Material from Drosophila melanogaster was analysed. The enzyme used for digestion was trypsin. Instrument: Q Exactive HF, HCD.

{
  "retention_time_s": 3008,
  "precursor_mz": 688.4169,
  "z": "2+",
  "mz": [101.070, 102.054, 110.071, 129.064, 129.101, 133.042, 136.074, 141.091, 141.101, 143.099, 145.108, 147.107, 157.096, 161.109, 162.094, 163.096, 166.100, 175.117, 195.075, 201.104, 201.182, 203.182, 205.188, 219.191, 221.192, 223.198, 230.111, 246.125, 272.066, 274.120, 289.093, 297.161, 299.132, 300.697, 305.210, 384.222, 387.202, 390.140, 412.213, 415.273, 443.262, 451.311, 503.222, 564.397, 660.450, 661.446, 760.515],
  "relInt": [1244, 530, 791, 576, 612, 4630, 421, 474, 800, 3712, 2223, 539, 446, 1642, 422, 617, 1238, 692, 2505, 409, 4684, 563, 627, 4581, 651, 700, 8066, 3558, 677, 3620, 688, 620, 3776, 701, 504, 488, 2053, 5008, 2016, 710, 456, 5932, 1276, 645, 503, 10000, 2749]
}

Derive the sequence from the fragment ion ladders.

The precursor has m/z 688.4169 and charge 2+, which gives a neutral mass of 1374.819 Da.

y fragments, read from the C-terminus, starting with one water and one proton (19.018):
y1 451.311: +432.293 = K(+304.21)
y2 564.397: +113.086 = L/I
y3 661.446: +97.049 = P
y4 760.515: +99.069 = V
Subtracting the last y ion from MH+: 615.31 = a gap (residues unknown)

Series: b; read from: N-terminus; start: a proton (1.007):
b2 230.111: +229.104 = tentatively Q + T, order unknown
b3 390.140: +160.029 = C(+57.02)
b4 503.222: +113.082 = L/I

b 503.222 plus y 760.515 differs from the neutral mass plus two protons by 113.10 = L/I

So far the sequence reads <gap 229.104>C(cam)LLVPLK(itraq8), with masses in place of the unread parts. Mass does not tell L from I, so L stands for either.

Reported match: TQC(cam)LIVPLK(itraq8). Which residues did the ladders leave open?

229.104 = TQ (calculated 229.106)
The peptide's calculated mass is 1374.821 Da.

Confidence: secure
Assignments:
661.446	y3
230.111	b2
451.311	y1
390.140	b3
133.042	C(cam) immonium
760.515	y4
387.202	int C(cam)LI
503.222	b4
101.070	Q immonium
564.397	y2
305.210	tag ion